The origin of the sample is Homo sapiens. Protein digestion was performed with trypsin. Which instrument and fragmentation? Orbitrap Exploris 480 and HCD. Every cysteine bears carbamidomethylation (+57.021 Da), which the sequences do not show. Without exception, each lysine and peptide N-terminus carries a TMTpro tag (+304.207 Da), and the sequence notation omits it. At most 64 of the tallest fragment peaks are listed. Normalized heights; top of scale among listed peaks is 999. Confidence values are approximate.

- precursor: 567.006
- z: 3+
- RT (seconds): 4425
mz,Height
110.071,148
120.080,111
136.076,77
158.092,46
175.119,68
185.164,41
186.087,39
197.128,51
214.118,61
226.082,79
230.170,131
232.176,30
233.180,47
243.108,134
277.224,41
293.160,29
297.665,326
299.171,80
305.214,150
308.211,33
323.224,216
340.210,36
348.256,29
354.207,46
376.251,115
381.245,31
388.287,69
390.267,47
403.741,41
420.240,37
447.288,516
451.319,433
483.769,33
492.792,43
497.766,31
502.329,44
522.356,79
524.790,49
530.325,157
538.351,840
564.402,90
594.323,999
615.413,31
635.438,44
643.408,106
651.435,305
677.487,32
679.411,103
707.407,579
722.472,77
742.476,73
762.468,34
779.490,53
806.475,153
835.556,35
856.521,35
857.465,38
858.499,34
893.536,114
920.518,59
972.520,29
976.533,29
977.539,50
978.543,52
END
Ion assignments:
y1 +K	451.319
y2 +S	538.351
y3 +L	651.435
y4 +Q	779.490
y5 +N	893.536
b1 +A	376.251
b2 +A	447.288
b3 +M(ox)	594.323
b4 +I	707.407
b5 +V	806.475
b6 +N	920.518
y4-NH3	762.468
y4-H2O²⁺	381.245
b3-CH4SO	530.325
b4-CH4SO	643.408
b5-CH4SO	742.476
b6-CH4SO	856.521
a1	348.256
a4	679.411
int(VN)	214.118
int(NQ)	243.108
intact tag	305.214
Match: AAM(ox)IVNQLSK (almost certain, 99%)
Explained intensity: 65% | Bonds covered: 9 of 9 | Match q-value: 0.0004 | Taxon: Homo sapiens | Neutral mass: 1697.996 Da | Residues the ladder does not order: none